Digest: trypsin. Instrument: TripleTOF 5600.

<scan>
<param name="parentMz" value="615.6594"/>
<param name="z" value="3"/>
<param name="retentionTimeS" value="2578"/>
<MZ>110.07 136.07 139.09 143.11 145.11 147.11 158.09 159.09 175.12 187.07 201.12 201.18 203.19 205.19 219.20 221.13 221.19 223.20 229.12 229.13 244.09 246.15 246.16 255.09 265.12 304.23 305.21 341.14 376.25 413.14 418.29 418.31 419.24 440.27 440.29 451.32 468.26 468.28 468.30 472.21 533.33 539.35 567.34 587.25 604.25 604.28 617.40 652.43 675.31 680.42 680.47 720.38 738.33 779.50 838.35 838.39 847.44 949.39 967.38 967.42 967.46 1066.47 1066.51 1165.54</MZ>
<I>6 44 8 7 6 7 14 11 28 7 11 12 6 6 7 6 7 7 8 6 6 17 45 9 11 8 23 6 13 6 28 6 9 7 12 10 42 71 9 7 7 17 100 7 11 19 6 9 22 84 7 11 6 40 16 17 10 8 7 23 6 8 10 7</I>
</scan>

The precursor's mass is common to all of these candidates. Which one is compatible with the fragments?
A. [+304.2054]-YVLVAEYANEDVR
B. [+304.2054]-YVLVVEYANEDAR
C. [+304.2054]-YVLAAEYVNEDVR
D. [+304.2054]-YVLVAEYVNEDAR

B, that is, [+304.2054]-YVLVVEYANEDAR. The b and y ion matches total 7 for A, 12 for B, 5 for C and 9 for D.

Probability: 99%
Peak labels:
- imm. Y, 136.07
- y1-NH3, 158.09
- y1, 175.12
- internal DA, 187.07
- internal VE-CO, 201.12
- internal VE, 229.12
- y2-NH3, 229.13
- internal NE, 244.09
- y2, 246.16
- cleaved tag, 305.21
- a1, 440.29
- b1, 468.28
- y4-H2O, 472.21
- a2, 539.35
- b2, 567.34
- y5-NH3, 587.25
- y5, 604.28
- a3, 652.43
- y6, 675.31
- b3, 680.42
- b4, 779.50
- y7, 838.35
- y8-H2O, 949.39
- y8, 967.42
- y9, 1066.47
- y10, 1165.54